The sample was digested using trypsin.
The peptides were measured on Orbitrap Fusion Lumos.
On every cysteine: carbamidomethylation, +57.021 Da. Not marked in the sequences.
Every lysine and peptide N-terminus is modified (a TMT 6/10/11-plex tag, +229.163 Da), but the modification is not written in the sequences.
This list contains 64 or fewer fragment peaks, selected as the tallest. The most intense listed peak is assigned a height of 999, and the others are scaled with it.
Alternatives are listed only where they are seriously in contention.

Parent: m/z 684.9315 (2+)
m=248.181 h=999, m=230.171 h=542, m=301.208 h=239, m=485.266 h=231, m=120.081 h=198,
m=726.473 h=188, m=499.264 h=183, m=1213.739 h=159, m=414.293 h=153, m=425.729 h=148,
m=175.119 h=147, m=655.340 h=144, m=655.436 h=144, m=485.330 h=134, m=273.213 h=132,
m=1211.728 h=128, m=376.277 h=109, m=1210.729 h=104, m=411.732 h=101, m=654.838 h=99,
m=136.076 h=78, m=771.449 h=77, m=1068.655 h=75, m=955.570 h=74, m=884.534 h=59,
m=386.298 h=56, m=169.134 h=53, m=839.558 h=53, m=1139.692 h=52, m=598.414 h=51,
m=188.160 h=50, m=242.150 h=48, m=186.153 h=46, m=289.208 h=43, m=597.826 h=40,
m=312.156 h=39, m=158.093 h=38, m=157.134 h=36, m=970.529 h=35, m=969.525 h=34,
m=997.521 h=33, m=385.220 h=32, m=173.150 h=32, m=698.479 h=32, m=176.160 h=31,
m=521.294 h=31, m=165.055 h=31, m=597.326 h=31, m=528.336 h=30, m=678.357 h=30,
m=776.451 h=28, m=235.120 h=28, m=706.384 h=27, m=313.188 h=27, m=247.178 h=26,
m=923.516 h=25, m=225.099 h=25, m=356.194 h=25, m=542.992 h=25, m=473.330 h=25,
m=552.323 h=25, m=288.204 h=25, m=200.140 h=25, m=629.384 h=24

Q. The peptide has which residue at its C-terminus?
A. The residue is arginine (R).

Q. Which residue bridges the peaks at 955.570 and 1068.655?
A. Gap: 113.085 | Match: leucine or isoleucine (L/I) | Residue mass: 113.084

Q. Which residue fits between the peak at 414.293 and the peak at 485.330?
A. The difference is 71.037, which corresponds to alanine (A), residue mass 71.037.

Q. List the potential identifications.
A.
  ALALGALQNIR, very high

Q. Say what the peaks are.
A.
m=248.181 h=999 unassigned, m=230.171 h=542 tag ion, m=301.208 h=239 b1, m=485.266 h=231 unassigned, m=120.081 h=198 unassigned,
m=726.473 h=188 b6, m=499.264 h=183 unassigned, m=1213.739 h=159 unassigned, m=414.293 h=153 b2, m=425.729 h=148 unassigned,
m=175.119 h=147 y1, m=655.340 h=144 unassigned, m=655.436 h=144 b5, m=485.330 h=134 b3, m=273.213 h=132 a1,
m=1211.728 h=128 unassigned, m=376.277 h=109 unassigned, m=1210.729 h=104 unassigned, m=411.732 h=101 unassigned, m=654.838 h=99 unassigned,
m=136.076 h=78 unassigned, m=771.449 h=77 y7, m=1068.655 h=75 y10, m=955.570 h=74 y9, m=884.534 h=59 y8,
m=386.298 h=56 a2, m=169.134 h=53 unassigned, m=839.558 h=53 b7, m=1139.692 h=52 unassigned, m=598.414 h=51 b4,
m=188.160 h=50 unassigned, m=242.150 h=48 int ALG, m=186.153 h=46 unassigned, m=289.208 h=43 unassigned, m=597.826 h=40 unassigned,
m=312.156 h=39 unassigned, m=158.093 h=38 y1-NH3, m=157.134 h=36 unassigned, m=970.529 h=35 unassigned, m=969.525 h=34 unassigned,
m=997.521 h=33 unassigned, m=385.220 h=32 y3-NH3, m=173.150 h=32 unassigned, m=698.479 h=32 a6, m=176.160 h=31 unassigned,
m=521.294 h=31 unassigned, m=165.055 h=31 unassigned, m=597.326 h=31 unassigned, m=528.336 h=30 unassigned, m=678.357 h=30 unassigned,
m=776.451 h=28 unassigned, m=235.120 h=28 unassigned, m=706.384 h=27 unassigned, m=313.188 h=27 int ALQ, m=247.178 h=26 unassigned,
m=923.516 h=25 unassigned, m=225.099 h=25 unassigned, m=356.194 h=25 int LQN, m=542.992 h=25 unassigned, m=473.330 h=25 unassigned,
m=552.323 h=25 unassigned, m=288.204 h=25 y2, m=200.140 h=25 unassigned, m=629.384 h=24 unassigned